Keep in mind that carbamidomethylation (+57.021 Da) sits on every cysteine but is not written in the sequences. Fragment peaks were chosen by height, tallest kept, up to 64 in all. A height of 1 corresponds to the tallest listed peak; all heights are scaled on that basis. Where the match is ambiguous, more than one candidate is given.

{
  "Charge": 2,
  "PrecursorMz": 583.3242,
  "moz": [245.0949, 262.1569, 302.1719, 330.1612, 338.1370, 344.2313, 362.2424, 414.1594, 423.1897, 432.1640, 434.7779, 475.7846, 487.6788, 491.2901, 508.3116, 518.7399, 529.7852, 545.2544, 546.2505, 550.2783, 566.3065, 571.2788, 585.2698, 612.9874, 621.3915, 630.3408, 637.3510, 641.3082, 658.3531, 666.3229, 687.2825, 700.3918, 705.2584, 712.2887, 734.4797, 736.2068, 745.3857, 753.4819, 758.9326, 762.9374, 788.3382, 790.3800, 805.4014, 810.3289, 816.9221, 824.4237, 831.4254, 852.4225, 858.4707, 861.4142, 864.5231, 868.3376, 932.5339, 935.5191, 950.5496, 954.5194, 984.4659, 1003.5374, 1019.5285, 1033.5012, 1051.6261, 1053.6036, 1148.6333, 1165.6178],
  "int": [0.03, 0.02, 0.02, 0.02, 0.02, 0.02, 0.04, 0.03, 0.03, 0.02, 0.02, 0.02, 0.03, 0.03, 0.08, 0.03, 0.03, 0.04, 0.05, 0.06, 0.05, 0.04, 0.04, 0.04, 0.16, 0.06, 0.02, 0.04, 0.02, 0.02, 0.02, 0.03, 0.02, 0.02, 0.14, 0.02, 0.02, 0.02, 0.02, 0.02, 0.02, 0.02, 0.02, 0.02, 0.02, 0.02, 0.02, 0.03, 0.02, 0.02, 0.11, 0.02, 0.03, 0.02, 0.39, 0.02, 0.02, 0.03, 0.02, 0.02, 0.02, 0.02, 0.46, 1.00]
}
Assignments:
ion	m/z
y3	508.3116
y4	621.3915
y5	734.4797
y7	950.5496
y7^2	475.7846
b4	432.1640
b5	545.2544
b6	658.3531
b7	805.4014
b8	1019.5285
y3-17	491.2901
y7-18	932.5339
b4-18	414.1594
b6-17	641.3082
a6	630.3408
Putative peptide: NTSELLFK(hib)K
Reliability: more likely than not
Competing matches: NTSELLFKK(hib) (less likely)
Taxon: Mus musculus

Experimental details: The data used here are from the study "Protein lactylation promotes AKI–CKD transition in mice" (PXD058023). Sample species: Mus musculus. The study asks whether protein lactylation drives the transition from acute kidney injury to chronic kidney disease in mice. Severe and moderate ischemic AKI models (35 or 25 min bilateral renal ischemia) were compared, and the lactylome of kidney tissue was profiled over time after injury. Recorded for this sample: material: kidney. The protease used was trypsin. Acquisition instrument: timsTOF Pro. The software merged each recognised isotope cluster into one peak at charge 1.